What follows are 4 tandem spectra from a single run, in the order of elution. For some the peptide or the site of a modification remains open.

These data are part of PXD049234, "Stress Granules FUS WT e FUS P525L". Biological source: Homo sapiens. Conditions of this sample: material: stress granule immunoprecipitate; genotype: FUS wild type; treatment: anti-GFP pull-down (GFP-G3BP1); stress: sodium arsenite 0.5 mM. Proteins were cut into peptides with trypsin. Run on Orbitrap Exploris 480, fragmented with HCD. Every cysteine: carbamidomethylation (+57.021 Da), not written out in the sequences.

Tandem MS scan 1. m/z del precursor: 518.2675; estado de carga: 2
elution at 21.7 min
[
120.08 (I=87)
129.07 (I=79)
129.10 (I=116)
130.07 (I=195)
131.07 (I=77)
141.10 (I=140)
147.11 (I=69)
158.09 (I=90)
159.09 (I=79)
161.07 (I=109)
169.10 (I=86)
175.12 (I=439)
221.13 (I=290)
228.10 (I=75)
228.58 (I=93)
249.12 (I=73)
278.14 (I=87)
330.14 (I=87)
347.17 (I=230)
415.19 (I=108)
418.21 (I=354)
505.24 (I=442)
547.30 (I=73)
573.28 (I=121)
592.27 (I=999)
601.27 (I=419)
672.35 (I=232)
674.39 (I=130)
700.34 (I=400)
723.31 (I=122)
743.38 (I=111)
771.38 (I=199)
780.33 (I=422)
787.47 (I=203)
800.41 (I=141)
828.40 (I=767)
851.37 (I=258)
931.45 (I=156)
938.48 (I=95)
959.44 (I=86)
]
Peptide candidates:
1. PAQSFLMNK: unlikely
Precursor neutral mass: 1034.520 Da
Explained peaks: [(147.11, "y1"), (938.48, "y8"), (169.10, "b2"), (129.10, "y1-18"), (141.10, "a2"), (120.08, "immonium F")]

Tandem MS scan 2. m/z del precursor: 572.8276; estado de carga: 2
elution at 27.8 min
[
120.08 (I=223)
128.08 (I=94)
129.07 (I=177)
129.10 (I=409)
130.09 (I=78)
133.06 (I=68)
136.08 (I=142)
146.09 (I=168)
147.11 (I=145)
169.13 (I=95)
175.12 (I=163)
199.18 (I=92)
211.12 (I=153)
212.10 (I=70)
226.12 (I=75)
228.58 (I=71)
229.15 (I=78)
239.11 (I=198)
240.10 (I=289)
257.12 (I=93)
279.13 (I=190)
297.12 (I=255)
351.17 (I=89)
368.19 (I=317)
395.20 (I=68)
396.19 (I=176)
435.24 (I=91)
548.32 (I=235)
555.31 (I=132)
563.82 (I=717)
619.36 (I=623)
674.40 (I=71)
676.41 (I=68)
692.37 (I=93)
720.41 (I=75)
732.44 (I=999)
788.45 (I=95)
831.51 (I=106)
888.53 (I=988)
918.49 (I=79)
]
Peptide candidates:
1. QQGVLALRPY: confident
Precursor mass error: +0.5 ppm | Matched intensity: 62% | Cleavages seen: 7 of 9 | Precursor neutral mass: 1143.641 Da
Explained peaks: [(279.13, "y2"), (435.24, "y3"), (548.32, "y4"), (619.36, "y5"), (732.44, "y6"), (831.51, "y7"), (888.53, "y8"), (257.12, "b2"), (239.11, "b2-18"), (240.10, "b2-17"), (297.12, "b3-17"), (395.20, "b4-18"), (396.19, "b4-17"), (563.82, "precursor-18^2"), (136.08, "immonium Y")]

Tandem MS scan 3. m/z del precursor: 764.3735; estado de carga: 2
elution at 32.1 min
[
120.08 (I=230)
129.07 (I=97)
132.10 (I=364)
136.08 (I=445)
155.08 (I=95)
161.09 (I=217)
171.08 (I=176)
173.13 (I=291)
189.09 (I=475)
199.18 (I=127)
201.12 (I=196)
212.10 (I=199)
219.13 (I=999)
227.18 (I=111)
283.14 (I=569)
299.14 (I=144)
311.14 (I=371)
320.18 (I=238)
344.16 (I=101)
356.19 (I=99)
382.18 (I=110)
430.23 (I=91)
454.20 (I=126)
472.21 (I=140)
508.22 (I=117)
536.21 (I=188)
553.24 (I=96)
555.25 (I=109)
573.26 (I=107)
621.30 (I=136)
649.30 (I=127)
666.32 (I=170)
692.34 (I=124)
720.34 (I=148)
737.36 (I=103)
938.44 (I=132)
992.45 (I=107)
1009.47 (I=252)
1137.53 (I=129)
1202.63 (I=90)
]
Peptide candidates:
1. YFAGNLASGGAAGATSL: confident
Precursor mass error: -2.7 ppm | Matched intensity: 75% | Cleavages seen: 11 of 16 | Precursor neutral mass: 1526.732 Da
Explained peaks: [(132.10, "y1"), (219.13, "y2"), (320.18, "y3"), (311.14, "b2"), (382.18, "b3"), (553.24, "b5"), (666.32, "b6"), (737.36, "b7"), (938.44, "b10"), (1009.47, "b11"), (1137.53, "b13"), (201.12, "y2-18"), (430.23, "y5-18"), (536.21, "b5-17"), (649.30, "b6-17"), (720.34, "b7-17"), (992.45, "b11-17"), (283.14, "a2"), (129.07, "internal AG"), (161.09, "internal TS-28"), (171.08, "internal TS-18"), (189.09, "internal TS"), (356.19, "internal AGNL"), (120.08, "immonium F"), (136.08, "immonium Y")]

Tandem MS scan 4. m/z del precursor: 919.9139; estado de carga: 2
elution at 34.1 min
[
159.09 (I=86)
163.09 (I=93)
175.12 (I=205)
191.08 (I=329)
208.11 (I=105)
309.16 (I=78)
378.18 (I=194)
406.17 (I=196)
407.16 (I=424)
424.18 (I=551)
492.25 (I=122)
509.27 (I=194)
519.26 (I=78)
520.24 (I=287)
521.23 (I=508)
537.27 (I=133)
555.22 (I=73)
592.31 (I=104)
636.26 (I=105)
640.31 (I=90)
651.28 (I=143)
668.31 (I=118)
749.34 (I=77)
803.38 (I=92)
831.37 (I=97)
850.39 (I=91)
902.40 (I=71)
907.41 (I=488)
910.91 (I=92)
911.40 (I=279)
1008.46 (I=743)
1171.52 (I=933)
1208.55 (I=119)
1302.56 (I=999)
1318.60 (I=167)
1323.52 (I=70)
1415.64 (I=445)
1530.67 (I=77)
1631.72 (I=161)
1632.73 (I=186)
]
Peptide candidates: unidentified
Precursor neutral mass: 1837.813 Da